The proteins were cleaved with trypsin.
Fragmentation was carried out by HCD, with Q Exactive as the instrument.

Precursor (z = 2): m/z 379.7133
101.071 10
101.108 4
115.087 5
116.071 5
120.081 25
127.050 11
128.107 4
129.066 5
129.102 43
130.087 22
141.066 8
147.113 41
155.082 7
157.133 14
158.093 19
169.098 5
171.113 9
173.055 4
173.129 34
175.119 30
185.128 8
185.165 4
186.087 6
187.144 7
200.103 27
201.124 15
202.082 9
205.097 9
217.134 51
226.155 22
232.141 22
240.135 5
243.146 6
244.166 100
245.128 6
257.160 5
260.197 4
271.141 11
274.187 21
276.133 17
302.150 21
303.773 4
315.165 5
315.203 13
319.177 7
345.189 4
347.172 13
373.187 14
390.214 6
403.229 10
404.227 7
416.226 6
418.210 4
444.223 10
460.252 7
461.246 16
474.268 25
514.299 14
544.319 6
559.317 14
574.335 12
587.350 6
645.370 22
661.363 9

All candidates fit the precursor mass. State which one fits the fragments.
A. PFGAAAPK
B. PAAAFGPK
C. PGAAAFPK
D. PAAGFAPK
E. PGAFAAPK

PFGAAAPK (A). Count of matched b and y ions: 9 for A, 5 for B, 4 for C, 7 for D and 7 for E.

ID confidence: confident
Labelled peaks: 244.166 (y2) | 217.134 (a2) | 129.102 (y1-H2O) | 147.113 (y1) | 200.103 (int(GAA)) | 120.081 (Imm-F) | 226.155 (y2-H2O) | 130.087 (y1-NH3) | 302.150 (b3) | 276.133 (int(FGA)) | 373.187 (b4) | 514.299 (y6) | 315.203 (y3) | 347.172 (int(FGAA)) | 271.141 (int(GAAA)) | 444.223 (b5) | 661.363 (y7) | 245.128 (b2) | 416.226 (a5) | 240.135 (int(AAP)) | 345.189 (a4) | 101.108 (Imm-K)